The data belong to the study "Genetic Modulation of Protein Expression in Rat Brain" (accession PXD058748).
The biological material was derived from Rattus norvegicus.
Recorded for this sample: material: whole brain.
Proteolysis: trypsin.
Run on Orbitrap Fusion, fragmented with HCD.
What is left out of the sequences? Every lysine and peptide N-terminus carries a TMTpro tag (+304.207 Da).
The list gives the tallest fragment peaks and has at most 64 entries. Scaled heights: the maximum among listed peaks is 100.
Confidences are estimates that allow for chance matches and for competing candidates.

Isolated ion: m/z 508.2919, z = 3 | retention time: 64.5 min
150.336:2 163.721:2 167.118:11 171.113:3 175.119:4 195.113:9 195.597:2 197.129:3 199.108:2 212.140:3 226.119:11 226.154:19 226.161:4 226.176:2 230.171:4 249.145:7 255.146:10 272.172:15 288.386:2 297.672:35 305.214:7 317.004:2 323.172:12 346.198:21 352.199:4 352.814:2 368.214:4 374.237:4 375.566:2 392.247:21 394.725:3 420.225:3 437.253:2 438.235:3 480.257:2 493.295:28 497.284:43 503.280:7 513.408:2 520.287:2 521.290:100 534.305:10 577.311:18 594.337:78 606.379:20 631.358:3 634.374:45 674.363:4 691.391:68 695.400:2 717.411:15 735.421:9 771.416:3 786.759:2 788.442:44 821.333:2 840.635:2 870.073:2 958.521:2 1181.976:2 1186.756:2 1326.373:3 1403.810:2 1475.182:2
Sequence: SEITPPPPQPR
Match confidence: secure
Modifications: only the fixed ones
Elemental formula: C62[13C]7H112N16[15N]2O20
Calculated mass: 1521.8476 Da
Matched intensity: 86%
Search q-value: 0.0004
Protein's organism: Rattus norvegicus
Peak assignments: int PP-CO 167.12 | int TP-CO 171.11 | y(1) 175.12 | int PP 195.11 | int TP 199.11 | int PQ 226.12 | y(4) 2+ 249.15 | y(2)-NH3 255.15 | y(2) 272.17 | y(5) 2+ 297.67 | intact tag 305.21 | int PPQ 323.17 | y(6) 2+ 346.20 | b(1) 392.25 | y(7) 2+ 394.73 | int PPPQ 420.23 | y(4)-NH3 480.26 | a(2) 493.30 | y(4) 497.28 | b(2)-H2O 503.28 | b(2) 521.29 | y(5)-NH3 577.31 | y(5) 594.34 | a(3) 606.38 | b(3) 634.37 | y(6)-NH3 674.36 | y(6) 691.39 | b(4)-H2O 717.41 | b(4) 735.42 | y(7)-NH3 771.42 | y(7) 788.44